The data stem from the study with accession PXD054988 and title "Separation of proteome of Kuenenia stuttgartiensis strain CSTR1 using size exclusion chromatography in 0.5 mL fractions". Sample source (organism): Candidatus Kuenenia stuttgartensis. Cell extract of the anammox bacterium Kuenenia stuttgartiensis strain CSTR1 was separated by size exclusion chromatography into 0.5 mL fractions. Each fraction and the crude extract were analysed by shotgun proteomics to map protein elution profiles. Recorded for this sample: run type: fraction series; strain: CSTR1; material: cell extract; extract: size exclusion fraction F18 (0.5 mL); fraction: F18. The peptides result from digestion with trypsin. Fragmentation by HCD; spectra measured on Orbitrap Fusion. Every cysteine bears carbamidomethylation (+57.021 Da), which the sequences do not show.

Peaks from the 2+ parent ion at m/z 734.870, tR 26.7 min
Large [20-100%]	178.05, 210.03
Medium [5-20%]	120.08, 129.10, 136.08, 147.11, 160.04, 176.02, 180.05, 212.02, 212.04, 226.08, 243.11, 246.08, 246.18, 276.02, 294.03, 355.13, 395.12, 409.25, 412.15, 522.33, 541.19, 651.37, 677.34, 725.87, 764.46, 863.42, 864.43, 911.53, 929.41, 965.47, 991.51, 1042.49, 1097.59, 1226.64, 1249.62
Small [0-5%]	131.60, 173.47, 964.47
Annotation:
ion	m/z
F immonium	120.08
y1-H2O	129.10
Y immonium	136.08
y1	147.11
b2-NH3	226.08
b2	243.11
y2	246.18
b3-NH3	355.13
y3	409.25
b4-NH3	412.15
y4	522.33
b5-NH3	541.19
y5	651.37
precursor-H2O²⁺	725.87
y6	764.46
y7	911.53
b8-H2O	929.41
b9-H2O	1042.49
y9	1097.59
y10	1226.64
Interpretation: QNEGEFIEIYVK, 99%
Formula: C67H101N15O22
Calculated monoisotopic mass: 1467.7246 Da
Explained intensity: 39%
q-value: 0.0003
Source protein: Adenylyl-sulfate kinase (cysC, Q1PYG3)
Protein positions: 123-134
Protein's organism: Kuenenia stuttgartiensis
Neutral mass: 1467.725 Da
Residues the ladder does not order: Q1-N2, G4-E5